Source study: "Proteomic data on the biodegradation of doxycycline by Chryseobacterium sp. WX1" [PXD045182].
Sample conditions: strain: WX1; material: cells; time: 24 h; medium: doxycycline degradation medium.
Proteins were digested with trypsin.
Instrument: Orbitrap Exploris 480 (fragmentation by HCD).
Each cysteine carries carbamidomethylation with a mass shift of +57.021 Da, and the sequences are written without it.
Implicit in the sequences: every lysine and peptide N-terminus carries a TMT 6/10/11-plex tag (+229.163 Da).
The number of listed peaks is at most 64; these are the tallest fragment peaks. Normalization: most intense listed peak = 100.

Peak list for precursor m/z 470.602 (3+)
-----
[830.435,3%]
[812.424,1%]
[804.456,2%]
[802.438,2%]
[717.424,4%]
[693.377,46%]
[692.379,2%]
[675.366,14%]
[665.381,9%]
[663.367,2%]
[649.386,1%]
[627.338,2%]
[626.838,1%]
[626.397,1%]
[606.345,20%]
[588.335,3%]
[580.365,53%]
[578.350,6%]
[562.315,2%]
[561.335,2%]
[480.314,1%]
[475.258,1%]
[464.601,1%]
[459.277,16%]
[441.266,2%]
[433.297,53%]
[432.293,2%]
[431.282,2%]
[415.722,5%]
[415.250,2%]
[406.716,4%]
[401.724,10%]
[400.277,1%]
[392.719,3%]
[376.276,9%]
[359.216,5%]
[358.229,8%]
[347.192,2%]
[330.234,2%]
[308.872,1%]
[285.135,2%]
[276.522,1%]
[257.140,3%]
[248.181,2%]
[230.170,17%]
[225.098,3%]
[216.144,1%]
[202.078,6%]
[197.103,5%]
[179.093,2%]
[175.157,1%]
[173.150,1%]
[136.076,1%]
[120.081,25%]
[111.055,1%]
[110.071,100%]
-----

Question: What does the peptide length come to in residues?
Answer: It contains 8 residues.

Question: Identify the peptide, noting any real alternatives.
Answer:
* QTAYHGFK	85%
* QTAYHFGK	10%

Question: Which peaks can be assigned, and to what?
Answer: 110.071: immonium H | 120.081: immonium F | 136.076: immonium Y | 230.170: whole tag | 330.234: a(1) | 358.229: b(1) | 359.216: y(4) 2+ | 376.276: y(1) | 406.716: b(5)-H2O 2+ | 415.722: b(5) 2+ | 431.282: a(2) | 441.266: b(2)-H2O | 459.277: b(2) | 464.601: parent-H2O 3+ | 580.365: y(3) | 665.381: a(4) | 675.366: b(4)-H2O | 693.377: b(4) | 717.424: y(4) | 802.438: a(5) | 812.424: b(5)-H2O | 830.435: b(5)

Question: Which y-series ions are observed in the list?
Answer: y1, y3 and y4.

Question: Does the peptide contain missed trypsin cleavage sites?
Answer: Zero.

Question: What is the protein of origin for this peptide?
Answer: 3-hydroxyacyl-CoA dehydrogenase (EU348_03945, A0A411DJ02, Chryseobacterium indologenes), residues 21 to 28.

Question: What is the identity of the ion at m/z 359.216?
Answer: The peak at m/z 359.216 is assigned to y(4) 2+, which represents the last 4 residues (HGFK), charge 2+.